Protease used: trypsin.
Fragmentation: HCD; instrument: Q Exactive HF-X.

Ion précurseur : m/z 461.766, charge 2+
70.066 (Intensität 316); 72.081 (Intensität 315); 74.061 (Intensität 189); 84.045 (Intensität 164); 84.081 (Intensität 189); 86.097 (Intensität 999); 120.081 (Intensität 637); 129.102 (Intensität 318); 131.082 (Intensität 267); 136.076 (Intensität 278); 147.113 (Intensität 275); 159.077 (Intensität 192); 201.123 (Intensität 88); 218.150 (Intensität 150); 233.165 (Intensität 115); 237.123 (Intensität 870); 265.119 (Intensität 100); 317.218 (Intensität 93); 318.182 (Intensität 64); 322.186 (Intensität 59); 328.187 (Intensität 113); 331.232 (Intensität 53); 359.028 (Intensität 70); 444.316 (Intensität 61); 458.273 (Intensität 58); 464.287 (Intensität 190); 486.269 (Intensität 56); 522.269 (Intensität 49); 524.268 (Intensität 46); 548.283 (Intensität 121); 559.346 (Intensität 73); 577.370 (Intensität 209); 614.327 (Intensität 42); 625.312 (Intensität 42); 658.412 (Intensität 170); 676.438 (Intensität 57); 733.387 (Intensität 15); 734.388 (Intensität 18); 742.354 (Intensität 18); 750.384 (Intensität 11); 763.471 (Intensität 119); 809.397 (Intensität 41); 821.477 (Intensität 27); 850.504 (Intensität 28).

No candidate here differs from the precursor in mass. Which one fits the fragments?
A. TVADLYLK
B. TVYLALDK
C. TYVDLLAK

C = TYVDLLAK. The matched b and y ions number 3 for A, 4 for B and 8 for C.

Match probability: 99%
Marked peaks: 72.081 is V immonium | 74.061 is a1 | 84.081 is K-NH3 immonium | 86.097 is L/I immonium | 129.102 is y1-H2O | 136.076 is Y immonium | 147.113 is y1 | 201.123 is y2-NH3 | 218.150 is y2 | 237.123 is a2 | 265.119 is b2 | 328.187 is int. VDL | 331.232 is y3 | 444.316 is y4 | 559.346 is y5 | 658.412 is y6 | 821.477 is y7
Likely interfering peptide: RISEQFTAMFR [z=3] - 322.186 is y2 | 486.269 is b4 | 524.268 is y4 | 614.327 is b5 | 625.312 is y5